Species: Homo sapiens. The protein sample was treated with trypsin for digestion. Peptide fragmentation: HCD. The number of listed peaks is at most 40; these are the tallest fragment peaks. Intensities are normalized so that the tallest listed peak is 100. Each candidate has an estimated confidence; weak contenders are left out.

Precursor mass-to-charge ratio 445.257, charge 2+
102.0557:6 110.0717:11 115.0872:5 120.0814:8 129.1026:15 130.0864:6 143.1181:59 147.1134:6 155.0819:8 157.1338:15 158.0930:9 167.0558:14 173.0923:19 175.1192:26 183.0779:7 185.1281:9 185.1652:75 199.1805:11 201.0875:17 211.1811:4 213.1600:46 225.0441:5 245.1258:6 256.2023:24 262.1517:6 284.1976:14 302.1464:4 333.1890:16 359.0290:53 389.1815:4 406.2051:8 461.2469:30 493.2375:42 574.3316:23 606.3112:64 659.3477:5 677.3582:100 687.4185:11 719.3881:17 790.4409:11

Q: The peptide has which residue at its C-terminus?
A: Arginine, written R.

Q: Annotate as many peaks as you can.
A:
| m/z | ion |
|---|---|
| 157.1338 | int(LA-CO) |
| 158.0930 | y1-NH3 |
| 175.1192 | y1 |
| 185.1281 | int(LA) |
| 185.1652 | a2 |
| 213.1600 | b2 |
| 245.1258 | y2-NH3 |
| 256.2023 | a3 |
| 262.1517 | y2 |
| 284.1976 | b3 |
| 302.1464 | y3-NH3 |
| 389.1815 | y4-NH3 |
| 406.2051 | y4 |
| 493.2375 | y5 |
| 659.3477 | y7-H2O |
| 677.3582 | y7 |
| 790.4409 | y8 |

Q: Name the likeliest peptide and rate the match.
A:
  VLALSSGSR (99%)

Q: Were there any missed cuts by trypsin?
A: No missed sites.

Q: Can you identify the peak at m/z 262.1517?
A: m/z 262.1517 is assigned as y2, that is, the last 2 residues (SR), charge 1+.

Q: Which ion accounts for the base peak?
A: The peak at m/z 677.3582 is the ion y7, which here means the last 7 residues (ALSSGSR), charge 1+.